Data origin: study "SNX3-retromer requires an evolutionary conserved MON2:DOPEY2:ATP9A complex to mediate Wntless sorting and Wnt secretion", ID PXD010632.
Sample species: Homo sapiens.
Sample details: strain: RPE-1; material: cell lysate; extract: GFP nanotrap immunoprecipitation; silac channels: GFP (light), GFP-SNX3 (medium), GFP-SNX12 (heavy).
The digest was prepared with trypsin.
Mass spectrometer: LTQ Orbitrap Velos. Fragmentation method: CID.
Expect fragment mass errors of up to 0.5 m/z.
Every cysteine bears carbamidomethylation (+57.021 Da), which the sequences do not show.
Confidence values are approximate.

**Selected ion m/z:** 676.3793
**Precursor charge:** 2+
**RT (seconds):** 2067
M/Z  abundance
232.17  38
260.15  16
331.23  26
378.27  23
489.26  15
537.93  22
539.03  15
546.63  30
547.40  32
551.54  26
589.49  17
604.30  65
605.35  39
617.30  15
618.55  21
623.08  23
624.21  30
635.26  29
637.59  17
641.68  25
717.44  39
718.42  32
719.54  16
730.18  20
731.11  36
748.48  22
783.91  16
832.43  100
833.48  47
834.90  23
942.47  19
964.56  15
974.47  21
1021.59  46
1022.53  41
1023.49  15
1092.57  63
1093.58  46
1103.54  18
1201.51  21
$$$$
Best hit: CVAGK(+4.03)DLPEGAVK(+4.03)
Confidence: high
Next best: none close
Matched intensity: 57% | Backbone bonds with an ion: 8 of 12 | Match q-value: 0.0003 | From protein: Stalled ribosome sensor GCN1 (GCN1, Q92616) | Protein's organism: Homo sapiens | Precursor neutral mass: 1350.744 Da | Residues the ladder does not order: C1-V2, P8-E9, G10-V12
Peak labels: {"y4": 378.27, "y6 +PE": 604.30, "y7 +L": 717.44, "y8 +D": 832.43, "y9 +K(+4.03)": 964.56, "y10 +G": 1021.59, "y11 +A": 1092.57, "b2 +CV": 260.15, "b3 +A": 331.23, "b6 +GK(+4.03)D": 635.26, "b7 +L": 748.48, "b9 +PE": 974.47, "b12 +GAV": 1201.51, "y5-H2O": 489.26, "y11-H2O^2": 537.93, "b6-H2O": 617.30, "a2 or y2-H2O": 232.17, "y8 13C": 833.48, "y11 13C": 1093.58}